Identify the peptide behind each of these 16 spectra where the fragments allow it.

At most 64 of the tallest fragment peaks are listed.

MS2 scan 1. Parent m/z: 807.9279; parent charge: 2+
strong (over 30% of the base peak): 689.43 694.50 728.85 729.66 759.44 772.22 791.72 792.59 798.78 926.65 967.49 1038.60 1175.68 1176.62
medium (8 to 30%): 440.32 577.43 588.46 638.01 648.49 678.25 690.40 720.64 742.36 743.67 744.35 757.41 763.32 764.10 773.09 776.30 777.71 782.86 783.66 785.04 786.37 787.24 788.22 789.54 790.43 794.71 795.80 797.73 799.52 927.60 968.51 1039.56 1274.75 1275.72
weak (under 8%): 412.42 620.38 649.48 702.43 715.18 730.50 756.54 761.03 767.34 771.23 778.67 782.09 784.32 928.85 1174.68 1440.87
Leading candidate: KVLVHAYN(+0.98)GIQSER
Reliability: very strong
Neutral mass: 1613.841 Da; Order not fixed by the main ion series: K1-V2, Y7-N8, G9-E13
Identified fragments: 689.43 [y_6], 1175.68 [y_10], 798.78 [parent-H2O 2+], 1038.60 [y_9], 967.49 [y_8], 926.65 [b_8], 694.50 [y_12 2+], 1176.62 [y_10 iso1], 968.51 [y_8 iso1], 588.46 [y_10 2+], 648.49 [b_6], 1274.75 [y_11], 577.43 [b_5], 690.40 [y_6 iso1], 1039.56 [y_9 iso1], 927.60 [b_8 iso1], 440.32 [b_4], 638.01 [y_11 2+], 1275.72 [y_11 iso1], 649.48 [b_6 iso1], 1440.87 [b_13], 412.42 [a_4], 620.38 [a_6]

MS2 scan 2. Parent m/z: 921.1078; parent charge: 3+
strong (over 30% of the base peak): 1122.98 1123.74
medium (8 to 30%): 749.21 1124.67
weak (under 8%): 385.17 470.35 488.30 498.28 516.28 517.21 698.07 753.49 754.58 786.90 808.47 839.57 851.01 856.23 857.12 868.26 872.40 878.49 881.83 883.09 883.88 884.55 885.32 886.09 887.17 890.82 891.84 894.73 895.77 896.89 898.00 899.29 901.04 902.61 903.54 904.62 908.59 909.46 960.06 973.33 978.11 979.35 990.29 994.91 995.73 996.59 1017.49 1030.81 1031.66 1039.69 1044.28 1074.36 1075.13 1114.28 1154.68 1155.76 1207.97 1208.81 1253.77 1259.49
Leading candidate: EDTGLPSAYDPAIELVKELYC(+57.02)YGR isolated at M+2
Reliability: strong
Neutral mass: 2760.302 Da (M+2 peak); Order not fixed by the main ion series: E1-L5, Y9-D10, P11-R24
Identified fragments: 1122.98 [y_19 2+], 516.28 [b_5], 1030.81 [y_17 2+], 1074.36 [y_18 2+], 498.28 [b_5-H2O], 856.23 [y_14 2+], 994.91 [y_16 2+], 517.21 [b_5 iso1]

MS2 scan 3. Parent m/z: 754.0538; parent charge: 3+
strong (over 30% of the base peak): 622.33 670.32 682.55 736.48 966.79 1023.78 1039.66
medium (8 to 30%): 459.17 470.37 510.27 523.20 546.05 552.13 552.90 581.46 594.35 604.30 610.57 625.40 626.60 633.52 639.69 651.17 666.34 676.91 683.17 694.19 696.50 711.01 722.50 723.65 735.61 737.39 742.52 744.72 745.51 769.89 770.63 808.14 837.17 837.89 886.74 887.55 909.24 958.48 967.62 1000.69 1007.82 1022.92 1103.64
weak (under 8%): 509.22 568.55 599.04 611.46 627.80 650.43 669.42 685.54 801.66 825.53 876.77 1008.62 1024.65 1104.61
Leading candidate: TLIC(+57.02)VANTHIHANPELNDVK isolated at M+1
Reliability: strong
Alternative assignments: TLIC(+57.02)VANTHIHANPELN(+0.98)DVK [very weak]
Neutral mass: 2259.140 Da (M+1 peak); Order not fixed by the main ion series: T1-L2, I10-D18, V19-K20
Identified fragments under the best match: 682.55 [y_18 3+], 966.79 [y_17 2+], 837.17 [y_15 2+], 625.40 [y_11 2+], 1007.82 [b_18 2+], 886.74 [y_16 2+], 1022.92 [y_18 2+], 744.72 [y_13 2+], 694.19 [y_12 2+], 801.66 [y_14 2+]

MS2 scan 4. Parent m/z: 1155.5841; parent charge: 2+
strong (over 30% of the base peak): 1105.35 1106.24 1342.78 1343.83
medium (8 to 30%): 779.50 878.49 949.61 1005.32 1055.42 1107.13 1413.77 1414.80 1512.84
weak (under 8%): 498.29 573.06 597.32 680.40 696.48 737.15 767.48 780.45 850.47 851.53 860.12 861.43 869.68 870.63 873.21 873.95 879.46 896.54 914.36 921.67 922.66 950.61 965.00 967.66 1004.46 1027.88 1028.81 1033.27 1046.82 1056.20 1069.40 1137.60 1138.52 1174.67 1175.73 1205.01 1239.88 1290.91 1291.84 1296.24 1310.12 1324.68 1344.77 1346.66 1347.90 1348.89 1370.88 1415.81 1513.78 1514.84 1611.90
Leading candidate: TVPAEAEVVAPAGQQQTETVQR isolated at M+1
Reliability: strong
Neutral mass: 2309.154 Da (M+1 peak); Order not fixed by the main ion series: T1-V2, P3-E5, A6-E7, P11-Q15, Q16-R22
Identified fragments: 1342.78 [y_12], 1343.83 [y_12 iso1], 1413.77 [y_13], 1055.42 [y_20 2+], 1414.80 [y_13 iso1], 949.61 [b_10-H2O], 779.50 [b_8-H2O], 878.49 [b_9-H2O], 1512.84 [y_14], 1513.78 [y_14 iso1], 950.61 [b_10-H2O iso1], 967.66 [b_10], 680.40 [b_7-H2O], 879.46 [b_9-H2O iso1], 861.43 [y_7], 780.45 [b_8-H2O iso1], 1611.90 [y_15], 498.29 [b_5], 896.54 [b_9], 1324.68 [y_12-H2O]

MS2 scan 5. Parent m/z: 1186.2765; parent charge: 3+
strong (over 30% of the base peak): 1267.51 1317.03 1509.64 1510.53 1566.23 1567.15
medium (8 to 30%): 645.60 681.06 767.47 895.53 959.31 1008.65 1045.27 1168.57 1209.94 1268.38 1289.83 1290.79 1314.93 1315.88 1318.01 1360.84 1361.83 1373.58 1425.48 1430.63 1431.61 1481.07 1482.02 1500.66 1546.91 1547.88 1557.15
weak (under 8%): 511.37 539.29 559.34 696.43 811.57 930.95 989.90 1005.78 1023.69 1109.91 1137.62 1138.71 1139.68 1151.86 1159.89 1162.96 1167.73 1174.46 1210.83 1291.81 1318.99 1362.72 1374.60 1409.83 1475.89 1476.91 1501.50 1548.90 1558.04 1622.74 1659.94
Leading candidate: GPTGIIGTN(+0.98)LVDAEETAGSLLADAPALLQAHGAAAGGR
Reliability: weak
Alternative assignments: GPTGIIGTNLVDAEETAGSLLADAPALLQAHGAAAGGR isolated at M+1 [very weak]; GPTGIIGTNLVDAEETAGSLLADAPALLQ(+0.98)AHGAAAGGR [very weak]
Neutral mass: 3555.808 Da
Identified fragments under the best match: 1509.64 [y_32 2+], 1566.23 [y_33 2+], 1317.03 [y_28 2+], 1267.51 [y_27 2+], 1289.83 [y_14], 1430.63 [y_30 2+], 1360.84 [y_15], 1290.79 [y_14 iso1], 1209.94 [y_26 2+ or b_26-H2O 2+], 681.06 [y_15 2+], 1373.58 [y_29 2+], 1361.83 [y_15 iso1], 895.53 [y_10], 645.60 [y_14 2+], 1546.91 [y_17], 1045.27 [y_23 2+], 1008.65 [y_11], 959.31 [y_21 2+], 1547.88 [y_17 iso1], 767.47 [y_9], 696.43 [y_8], 1109.91 [y_24 2+], 1475.89 [y_16], 1139.68 [b_12], 539.29 [b_6], 1476.91 [y_16 iso1], 559.34 [y_7], 1659.94 [y_18], 511.37 [a_6]

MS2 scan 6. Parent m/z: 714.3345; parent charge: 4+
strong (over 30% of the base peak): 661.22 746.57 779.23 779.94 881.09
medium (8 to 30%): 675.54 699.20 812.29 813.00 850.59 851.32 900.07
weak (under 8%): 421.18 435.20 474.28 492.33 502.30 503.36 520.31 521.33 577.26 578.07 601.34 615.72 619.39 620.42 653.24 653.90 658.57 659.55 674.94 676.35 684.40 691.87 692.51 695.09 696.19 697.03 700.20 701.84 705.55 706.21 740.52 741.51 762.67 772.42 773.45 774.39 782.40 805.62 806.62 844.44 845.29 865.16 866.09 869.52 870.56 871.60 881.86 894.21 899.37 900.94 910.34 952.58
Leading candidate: GTFDVVYDNN(+0.98)GKDLASC(+57.02)QPLIDHFK
Reliability: moderate
Alternative assignments: GTFDVVYDN(+0.98)NGKDLASC(+57.02)QPLIDHFK [very weak]; GTFDVVYDNNGKDLASC(+57.02)Q(+0.98)PLIDHFK [very weak]
Neutral mass: 2853.309 Da
Identified fragments under the best match: 779.23 [y_20 3+], 850.59 [y_22 3+], 812.29 [y_21 3+], 520.31 [b_5], 869.52 [y_7], 865.16 [y_15 2+], 601.34 [b_6-H2O], 619.39 [b_6], 521.33 [b_5 iso1], 870.56 [y_7 iso1], 421.18 [b_4], 620.42 [b_6 iso1]

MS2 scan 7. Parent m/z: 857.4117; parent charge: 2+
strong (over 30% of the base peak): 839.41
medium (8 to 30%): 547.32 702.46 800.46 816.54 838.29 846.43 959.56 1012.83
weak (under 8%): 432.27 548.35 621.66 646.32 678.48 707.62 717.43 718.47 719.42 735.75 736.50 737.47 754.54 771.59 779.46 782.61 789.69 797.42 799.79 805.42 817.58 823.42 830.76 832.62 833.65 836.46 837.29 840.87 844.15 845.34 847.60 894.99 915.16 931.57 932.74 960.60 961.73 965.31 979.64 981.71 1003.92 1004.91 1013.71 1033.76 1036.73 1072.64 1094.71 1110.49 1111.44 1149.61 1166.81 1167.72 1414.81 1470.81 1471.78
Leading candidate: NGAGPEDILEAVDWAR isolated at M+1
Reliability: very strong
Neutral mass: 1712.809 Da (M+1 peak); Order not fixed by the main ion series: N1-A3, G4-D7, W14-R16
Identified fragments: 839.41 [a_9], 547.32 [y_4], 959.56 [y_8], 846.43 [y_7], 717.43 [y_6], 960.60 [y_8 iso1], 1470.81 [y_13], 432.27 [y_3], 1149.61 [b_12-NH3], 1471.78 [y_13 iso1], 718.47 [y_6 iso1], 646.32 [y_5], 548.35 [y_4 iso1], 1072.64 [y_9]

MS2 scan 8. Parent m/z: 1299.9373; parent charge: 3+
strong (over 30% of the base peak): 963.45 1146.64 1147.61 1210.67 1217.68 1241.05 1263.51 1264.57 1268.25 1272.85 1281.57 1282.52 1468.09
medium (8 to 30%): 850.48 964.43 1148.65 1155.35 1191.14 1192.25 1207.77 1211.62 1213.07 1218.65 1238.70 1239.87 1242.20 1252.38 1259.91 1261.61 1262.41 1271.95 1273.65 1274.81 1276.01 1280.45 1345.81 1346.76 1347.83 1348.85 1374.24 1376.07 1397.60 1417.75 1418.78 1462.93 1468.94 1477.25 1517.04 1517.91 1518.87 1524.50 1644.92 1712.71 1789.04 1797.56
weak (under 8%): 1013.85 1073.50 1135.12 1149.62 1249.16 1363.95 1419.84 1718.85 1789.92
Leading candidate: WDQC(+57.02)IFLPFSQC(+57.02)SLEEVLGAVAEAPYANQVDPSR isolated at M+1
Reliability: weak
Alternative assignments: WDQC(+57.02)IFLPFSQC(+57.02)SLEEVLGAVAEAPYAN(+0.98)QVDPSR [very weak]
Neutral mass: 3896.790 Da (M+1 peak)
Identified fragments under the best match: 1146.64 [y_10], 1217.68 [y_11], 963.45 [b_7], 1147.61 [y_10 iso1], 1468.09 [y_27 2+], 1241.05 [b_21 2+], 1191.14 [b_20 2+], 1218.65 [y_11 iso1], 1417.75 [y_13], 1347.83 [y_12 iso1], 1346.76 [y_12], 1524.50 [y_28 2+], 1345.81 [y_25 2+], 964.43 [b_7 iso1], 1376.07 [b_24 2+], 1712.71 [b_30 2+], 850.48 [b_6], 1207.77 [b_9], 1644.92 [y_16]

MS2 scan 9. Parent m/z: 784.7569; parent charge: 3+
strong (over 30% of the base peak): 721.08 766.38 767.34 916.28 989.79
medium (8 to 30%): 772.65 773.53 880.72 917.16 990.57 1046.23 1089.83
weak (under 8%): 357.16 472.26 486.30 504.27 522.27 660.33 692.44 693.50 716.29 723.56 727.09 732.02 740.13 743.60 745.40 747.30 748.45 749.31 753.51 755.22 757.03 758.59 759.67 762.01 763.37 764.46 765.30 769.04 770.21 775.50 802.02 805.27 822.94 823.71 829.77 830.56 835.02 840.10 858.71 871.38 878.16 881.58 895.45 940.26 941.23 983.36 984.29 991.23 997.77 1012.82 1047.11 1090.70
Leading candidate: unidentified
Neutral mass: 2351.249 Da

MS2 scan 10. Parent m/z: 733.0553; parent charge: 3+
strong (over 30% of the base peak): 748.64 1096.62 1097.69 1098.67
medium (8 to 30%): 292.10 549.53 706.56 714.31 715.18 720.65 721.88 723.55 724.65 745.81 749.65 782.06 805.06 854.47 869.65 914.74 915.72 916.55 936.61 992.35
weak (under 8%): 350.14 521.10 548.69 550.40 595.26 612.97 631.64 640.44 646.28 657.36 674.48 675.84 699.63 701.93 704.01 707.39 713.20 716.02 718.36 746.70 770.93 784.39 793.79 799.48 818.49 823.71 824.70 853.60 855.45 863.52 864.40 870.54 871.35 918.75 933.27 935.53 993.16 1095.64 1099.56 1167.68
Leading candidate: VLDAAIQAHGGAGVSQDFVLAR isolated at M+2
Reliability: weak
Neutral mass: 2196.144 Da (M+2 peak)
Identified fragments: 854.47 [y_17-H2O 2+], 720.65 [y_6], 869.65 [b_18 2+], 992.35 [y_20 2+], 935.53 [y_8], 674.48 [b_15 2+], 863.52 [y_17 2+]

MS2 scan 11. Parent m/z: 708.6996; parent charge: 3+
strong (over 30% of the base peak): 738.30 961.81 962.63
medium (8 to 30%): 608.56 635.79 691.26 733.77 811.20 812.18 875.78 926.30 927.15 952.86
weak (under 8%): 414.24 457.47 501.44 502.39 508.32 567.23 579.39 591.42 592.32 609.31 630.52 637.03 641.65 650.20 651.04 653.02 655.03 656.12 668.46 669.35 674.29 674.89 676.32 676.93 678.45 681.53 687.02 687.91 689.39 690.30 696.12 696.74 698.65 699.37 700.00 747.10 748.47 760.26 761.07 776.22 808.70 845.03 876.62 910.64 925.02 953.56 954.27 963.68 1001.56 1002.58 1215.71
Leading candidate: TVATETFIQFADGRGNPGLK isolated at M+2
Reliability: strong
Neutral mass: 2123.077 Da (M+2 peak); Order not fixed by the main ion series: T1-V2, T6-F7, Q9-G13, R14-N16, P17-K20
Identified fragments: 961.81 [y_18 2+], 926.30 [y_17 2+], 811.20 [y_15 2+], 952.86 [y_18-H2O 2+ or y_18-NH3 2+], 875.78 [y_16 2+], 691.26 [b_13 2+], 687.02 [y_13 2+], 630.52 [y_12 2+], 414.24 [y_4]

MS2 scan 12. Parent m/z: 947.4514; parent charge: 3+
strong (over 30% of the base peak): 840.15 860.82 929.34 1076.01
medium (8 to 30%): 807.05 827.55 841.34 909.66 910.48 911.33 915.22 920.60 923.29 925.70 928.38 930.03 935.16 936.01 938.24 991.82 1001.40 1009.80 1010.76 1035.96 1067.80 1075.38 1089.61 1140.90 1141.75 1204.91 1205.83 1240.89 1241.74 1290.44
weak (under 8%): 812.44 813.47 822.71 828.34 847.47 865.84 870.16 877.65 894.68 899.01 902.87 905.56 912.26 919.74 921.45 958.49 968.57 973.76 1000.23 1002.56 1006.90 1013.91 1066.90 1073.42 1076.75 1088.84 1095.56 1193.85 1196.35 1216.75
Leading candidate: FLVAEFDAEGHGIGSTIHMMSYGLTR isolated at M+1
Reliability: strong
Neutral mass: 2839.332 Da (M+1 peak); Order not fixed by the main ion series: F1-L2, F6-D7, A8-E9, G10-H11, G12-I17, M19-R26
Identified fragments: 860.82 [y_24 3+], 1240.89 [y_23 2+], 1140.90 [y_21 2+], 1290.44 [y_24 2+], 1009.80 [y_19 2+], 827.55 [y_7 or y_23 3+], 1204.91 [y_22 2+], 909.66 [y_17 2+], 958.49 [y_8], 1095.56 [y_9], 812.44 [y_15 2+]

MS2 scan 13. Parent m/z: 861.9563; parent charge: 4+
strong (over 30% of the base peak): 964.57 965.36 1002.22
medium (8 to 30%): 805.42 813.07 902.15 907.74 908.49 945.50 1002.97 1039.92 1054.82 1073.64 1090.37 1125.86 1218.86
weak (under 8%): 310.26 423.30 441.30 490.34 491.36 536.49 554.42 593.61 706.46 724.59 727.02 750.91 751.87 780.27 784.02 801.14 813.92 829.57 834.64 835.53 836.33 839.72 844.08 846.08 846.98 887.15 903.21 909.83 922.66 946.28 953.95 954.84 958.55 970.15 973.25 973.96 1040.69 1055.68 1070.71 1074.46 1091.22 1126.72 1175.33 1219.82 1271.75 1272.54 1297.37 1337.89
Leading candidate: LLTLLGLQGVSVAAYTADAAAAC(+57.02)KRPAAEVEDAK isolated at M+1
Reliability: strong
Neutral mass: 3443.796 Da (M+1 peak); Order not fixed by the main ion series: Q8-V10, D18-K34
Identified fragments: 1002.22 [y_30 3+], 907.74 [y_27 3+], 1073.64 [y_32 3+], 945.50 [y_28 3+], 1039.92 [y_31 3+], 1218.86 [y_24 2+], 1125.86 [y_22 2+], 1054.82 [y_20 2+], 813.07 [y_24 3+], 1090.37 [y_21 2+], 973.25 [y_19 2+], 834.64 [b_8-H2O], 922.66 [y_18 2+], 554.42 [b_5], 1175.33 [y_23 2+], 423.30 [b_4-H2O], 724.59 [b_7], 706.46 [b_7-H2O], 310.26 [b_3-H2O], 887.15 [y_17 2+], 441.30 [b_4]

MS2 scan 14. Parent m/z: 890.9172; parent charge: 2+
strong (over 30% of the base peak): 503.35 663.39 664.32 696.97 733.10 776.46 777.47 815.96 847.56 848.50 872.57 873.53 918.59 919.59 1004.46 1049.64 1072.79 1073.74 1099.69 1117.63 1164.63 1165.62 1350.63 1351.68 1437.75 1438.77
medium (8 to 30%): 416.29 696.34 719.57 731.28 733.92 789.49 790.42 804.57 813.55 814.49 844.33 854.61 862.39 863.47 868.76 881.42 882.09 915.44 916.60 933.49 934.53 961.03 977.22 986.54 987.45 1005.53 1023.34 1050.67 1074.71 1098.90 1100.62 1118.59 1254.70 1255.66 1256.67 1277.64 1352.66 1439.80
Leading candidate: ATGISGEDMAALC(+57.02)SGLAR isolated at M+1
Reliability: very strong
Neutral mass: 1779.820 Da (M+1 peak); Order not fixed by the main ion series: A1-T2, G3-I4, G6-E7, G15-R18
Identified fragments: 663.39 [y_6], 847.56 [y_8], 776.46 [y_7], 918.59 [y_9], 1437.75 [y_14], 1438.77 [y_14 iso1], 848.50 [y_8 iso1], 777.47 [y_7 iso1], 1350.63 [y_13], 664.32 [y_6 iso1], 1117.63 [b_12], 1164.63 [y_11], 1351.68 [y_13 iso1], 1004.46 [b_11], 1049.64 [y_10], 919.59 [y_9 iso1], 503.35 [y_5], 881.42 [parent-H2O 2+], 986.54 [b_11-H2O], 862.39 [b_9], 933.49 [b_10], 915.44 [b_10-H2O], 804.57 [y_16 2+], 731.28 [b_8], 1050.67 [y_10 iso1], 916.60 [b_10-H2O iso1], 934.53 [b_10 iso1], 1005.53 [b_11 iso1], 1118.59 [b_12 iso1], 1277.64 [b_13], 416.29 [y_4], 719.57 [y_14 2+]

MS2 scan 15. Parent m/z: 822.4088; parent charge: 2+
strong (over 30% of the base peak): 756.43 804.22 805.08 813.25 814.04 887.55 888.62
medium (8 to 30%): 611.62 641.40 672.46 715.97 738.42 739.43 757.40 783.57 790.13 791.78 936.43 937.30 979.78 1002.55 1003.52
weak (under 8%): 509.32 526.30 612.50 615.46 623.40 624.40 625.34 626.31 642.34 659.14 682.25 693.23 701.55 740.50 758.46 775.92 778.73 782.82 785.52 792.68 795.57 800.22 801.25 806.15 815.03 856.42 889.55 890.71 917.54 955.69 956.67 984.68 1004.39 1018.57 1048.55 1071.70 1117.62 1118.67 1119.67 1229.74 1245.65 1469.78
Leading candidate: QLRQDDYVVSTYR isolated at M+1
Reliability: very strong
Neutral mass: 1642.803 Da (M+1 peak); Order not fixed by the main ion series: Q1-L2, Q4-D5, Y7-V8, V9-R13
Identified fragments: 813.25 [parent-H2O 2+], 887.55 [y_7], 756.43 [b_6], 888.62 [y_7 iso1], 1002.55 [y_8], 641.40 [b_5], 757.40 [b_6 iso1], 1003.52 [y_8 iso1], 739.43 [b_6-NH3], 738.42 [b_6-H2O], 642.34 [b_5 iso1], 625.34 [y_5], 740.50 [b_6-NH3 iso1], 701.55 [y_11 2+], 1245.65 [y_10], 624.40 [b_5-NH3], 984.68 [y_8-H2O], 1018.57 [b_8]

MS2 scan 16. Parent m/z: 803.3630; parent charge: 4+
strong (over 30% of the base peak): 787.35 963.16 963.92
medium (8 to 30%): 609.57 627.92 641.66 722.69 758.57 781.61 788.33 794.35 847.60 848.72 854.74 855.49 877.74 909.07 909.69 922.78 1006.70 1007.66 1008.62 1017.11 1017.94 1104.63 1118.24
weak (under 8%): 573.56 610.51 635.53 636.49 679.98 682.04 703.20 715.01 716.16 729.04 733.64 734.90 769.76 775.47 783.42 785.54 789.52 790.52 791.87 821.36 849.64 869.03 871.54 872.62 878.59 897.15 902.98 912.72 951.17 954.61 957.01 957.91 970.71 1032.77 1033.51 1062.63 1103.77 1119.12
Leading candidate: none found
Neutral mass: 3209.423 Da

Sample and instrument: Species: Chlamydomonas reinhardtii. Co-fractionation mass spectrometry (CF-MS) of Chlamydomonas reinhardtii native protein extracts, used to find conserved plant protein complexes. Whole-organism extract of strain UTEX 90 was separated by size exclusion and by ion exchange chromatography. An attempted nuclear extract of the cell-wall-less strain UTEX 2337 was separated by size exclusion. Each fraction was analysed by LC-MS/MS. Experimental condition: run type: fraction series; strain: UTEX 2337 (cell wall-less); material: whole cells; extract: nuclear extract (CelLytic PN kit); method: size exclusion fractionation (BioSep-SEC-s4000), Orbitrap Fusion; fraction: 34. Peptides were produced with trypsin as the protease. Fragments were measured at unit resolution, so match them within 0.5 m/z.